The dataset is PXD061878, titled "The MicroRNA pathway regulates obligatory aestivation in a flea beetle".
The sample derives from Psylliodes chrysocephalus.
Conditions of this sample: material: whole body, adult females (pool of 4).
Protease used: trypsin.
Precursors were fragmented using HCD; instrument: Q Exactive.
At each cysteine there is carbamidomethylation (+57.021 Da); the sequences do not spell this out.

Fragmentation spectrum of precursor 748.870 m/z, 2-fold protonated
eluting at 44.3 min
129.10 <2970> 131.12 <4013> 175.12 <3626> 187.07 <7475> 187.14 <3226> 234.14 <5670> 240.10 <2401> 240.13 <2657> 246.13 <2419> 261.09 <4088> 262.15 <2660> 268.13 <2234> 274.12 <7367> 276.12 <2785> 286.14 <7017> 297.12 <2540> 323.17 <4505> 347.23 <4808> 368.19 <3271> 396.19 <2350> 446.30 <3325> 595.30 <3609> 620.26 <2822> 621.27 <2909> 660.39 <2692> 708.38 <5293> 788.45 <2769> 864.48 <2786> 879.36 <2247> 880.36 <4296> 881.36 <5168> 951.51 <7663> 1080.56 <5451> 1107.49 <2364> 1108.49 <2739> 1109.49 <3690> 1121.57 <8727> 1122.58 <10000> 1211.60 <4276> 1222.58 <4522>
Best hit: EGVMEYQDVVISK
Confidence in the match: confident, 99%
Formula: C65H105N15O23S | Backbone bonds with an ion: 9 of 12 | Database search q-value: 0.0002 | Protein: Uncharacterized protein (PSYICH_LOCUS10808, A0A9P0GJ84) | Organism: Psylliodes chrysocephalus | Measured neutral mass: 1495.725 Da | Order not shown by the fragments: E1-G2, D8-V9, S12-K13
Fragment assignments: y1-H2O (129.10); b2 (187.07); y2 (234.14); b3-H2O (268.13); b3 (286.14); y3 (347.23); y4 (446.30); y6 (660.39); y7 (788.45); y8 (951.51); y9 (1080.56); y10 (1211.60)